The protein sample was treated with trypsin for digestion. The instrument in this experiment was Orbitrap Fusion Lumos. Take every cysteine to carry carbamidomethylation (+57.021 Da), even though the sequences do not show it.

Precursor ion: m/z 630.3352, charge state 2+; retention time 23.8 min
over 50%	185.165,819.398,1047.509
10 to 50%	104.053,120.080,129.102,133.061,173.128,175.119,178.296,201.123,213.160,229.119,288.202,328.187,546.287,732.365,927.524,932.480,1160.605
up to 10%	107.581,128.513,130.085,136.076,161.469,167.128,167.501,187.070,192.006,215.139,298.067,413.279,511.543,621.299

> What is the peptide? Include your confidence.
VLDLSWEELR, probability 99%

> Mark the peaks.
173.13 is int LS-CO, 175.12 is y1+, 185.17 is a2+, 201.12 is int LS, 213.16 is b2+, 229.12 is int LD, 288.20 is y2+, 328.19 is b3+, 546.29 is y4+, 732.37 is y5+, 819.40 is y6+, 932.48 is y7+, 1047.51 is y8+, 1160.61 is y9+

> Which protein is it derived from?
Nuclear pore complex protein Nup160 (XELAEV_18021930mg, A0A974HN51), residues 489 to 498 (other genes whose proteins hold it: 1).

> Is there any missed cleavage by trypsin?
No site was missed.

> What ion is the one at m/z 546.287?
The signal at m/z 546.287 corresponds to y4+, namely the last 4 residues (EELR), charge 1+.

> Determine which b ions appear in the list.
b2 and b3.